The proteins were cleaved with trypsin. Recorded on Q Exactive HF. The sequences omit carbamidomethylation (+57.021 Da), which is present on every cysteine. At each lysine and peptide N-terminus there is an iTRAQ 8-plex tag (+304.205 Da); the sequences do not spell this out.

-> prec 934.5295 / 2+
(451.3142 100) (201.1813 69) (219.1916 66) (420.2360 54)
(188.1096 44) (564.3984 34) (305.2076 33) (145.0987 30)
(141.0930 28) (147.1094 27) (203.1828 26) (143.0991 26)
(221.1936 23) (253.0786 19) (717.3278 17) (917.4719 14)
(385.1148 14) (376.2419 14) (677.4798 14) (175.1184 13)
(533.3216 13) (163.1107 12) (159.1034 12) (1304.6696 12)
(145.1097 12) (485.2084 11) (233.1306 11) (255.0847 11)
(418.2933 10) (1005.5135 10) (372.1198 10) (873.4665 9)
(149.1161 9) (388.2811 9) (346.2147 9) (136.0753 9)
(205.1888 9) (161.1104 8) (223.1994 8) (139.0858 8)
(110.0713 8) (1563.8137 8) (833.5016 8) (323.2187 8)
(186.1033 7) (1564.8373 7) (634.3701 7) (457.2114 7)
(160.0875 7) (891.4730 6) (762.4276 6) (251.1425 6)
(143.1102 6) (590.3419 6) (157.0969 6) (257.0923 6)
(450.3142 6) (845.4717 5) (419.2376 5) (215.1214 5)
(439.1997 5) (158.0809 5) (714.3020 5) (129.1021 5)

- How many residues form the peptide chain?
  11 amino acid residues.

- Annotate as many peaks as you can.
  {"451.3142": "y1", "564.3984": "y2", "420.2360": "b1", "533.3216": "b2", "634.3701": "b3", "762.4276": "b4", "891.4730": "b5", "1005.5135": "b6", "1304.6696": "b9", "873.4665": "b5-H2O"}

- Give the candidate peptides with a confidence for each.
  * DITQENLADIK: 0.99

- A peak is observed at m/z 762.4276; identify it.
  m/z 762.4276 is labelled b4, which refers to the first 4 residues (DITQ), charge 1+.

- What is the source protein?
  RBR-type E3 ubiquitin transferase (C7M84_013784, A0A3R7NVW6), residues 458 to 468.

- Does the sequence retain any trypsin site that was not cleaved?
  Zero missed sites.